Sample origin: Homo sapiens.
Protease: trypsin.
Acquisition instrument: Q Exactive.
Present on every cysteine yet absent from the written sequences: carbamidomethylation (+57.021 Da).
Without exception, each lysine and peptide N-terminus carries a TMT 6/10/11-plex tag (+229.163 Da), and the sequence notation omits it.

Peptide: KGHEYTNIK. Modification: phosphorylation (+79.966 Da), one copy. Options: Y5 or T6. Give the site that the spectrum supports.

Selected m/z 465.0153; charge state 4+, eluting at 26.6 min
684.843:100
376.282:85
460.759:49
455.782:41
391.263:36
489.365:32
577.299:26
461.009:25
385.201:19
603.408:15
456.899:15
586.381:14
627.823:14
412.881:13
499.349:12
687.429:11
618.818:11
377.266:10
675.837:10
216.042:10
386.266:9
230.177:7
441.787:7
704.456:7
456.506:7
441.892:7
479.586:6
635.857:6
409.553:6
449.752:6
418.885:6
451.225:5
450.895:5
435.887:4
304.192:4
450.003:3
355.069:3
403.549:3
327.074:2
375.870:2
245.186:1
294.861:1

Putting the modification on Y5 matches b5^3 at 385.201, b5^2 at 577.299 and y4 at 704.456; putting it on T6 does not. The modification lies on Y5, hence KGHEY[Phospho]TNIK.

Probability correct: 90%
Annotated peaks:
imm Y(ph): 216.042
y2^2: 245.186
b4^3: 304.192
y1: 376.282
b5^3: 385.201
b3^2: 391.263
b6^3: 418.885
b4^2: 455.782
b7^3: 456.899
prec-17^4: 460.759
prec-17^4+i: 461.009
y2: 489.365
b5^2: 577.299
y3-17: 586.381
y3: 603.408
b6-18^2: 618.818
b6^2: 627.823
b7-18^2: 675.837
b7^2: 684.843
y4-17: 687.429
y4: 704.456